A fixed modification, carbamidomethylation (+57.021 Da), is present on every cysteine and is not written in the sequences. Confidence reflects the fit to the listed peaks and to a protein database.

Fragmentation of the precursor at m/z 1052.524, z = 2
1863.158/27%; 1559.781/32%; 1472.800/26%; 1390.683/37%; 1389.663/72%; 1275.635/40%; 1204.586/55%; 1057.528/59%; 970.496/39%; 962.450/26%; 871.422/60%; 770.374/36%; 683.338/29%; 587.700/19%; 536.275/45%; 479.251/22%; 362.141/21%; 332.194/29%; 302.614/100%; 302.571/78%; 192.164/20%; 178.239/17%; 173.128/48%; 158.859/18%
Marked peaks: 332.194 is y3+ +GQK | 479.251 is y4+ +F | 536.275 is y5+ +G | 683.338 is y6+ +F | 770.374 is y7+ +S | 871.422 is y8+ +T | 970.496 is y9+ +V | 1057.528 is y10+ +S | 1204.586 is y11+ +F | 1275.635 is y12+ +A | 1389.663 is y13+ +N | 1559.781 is y15+ +GI | 173.128 is a2+
Call: SIQTDGINAFSVTSFGFGQK
Conf.: near certain, 99%
Modified residues: none | Theoretical neutral mass: 2103.0273 Da | Matched intensity: 59% | Cleavages seen: 12 of 19 | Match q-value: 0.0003 | From protein: Fatty acid synthase subunit alpha (ASPBRDRAFT_205359, A0A1L9UUG5) | Location: 1609-1628 | Species: Aspergillus brasiliensis | Order not shown by the fragments: S1-D5, G6-I7, G18-K20

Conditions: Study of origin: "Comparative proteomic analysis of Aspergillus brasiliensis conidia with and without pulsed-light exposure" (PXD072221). Origin (species): Aspergillus brasiliensis CBS 101740. Sample conditions: strain: CBS 101740; material: conidia; treatment: untreated control; dose: 0 J/cm2. Digestion was done with trypsin. The mass spectrometer used for acquisition was Q Exactive HF.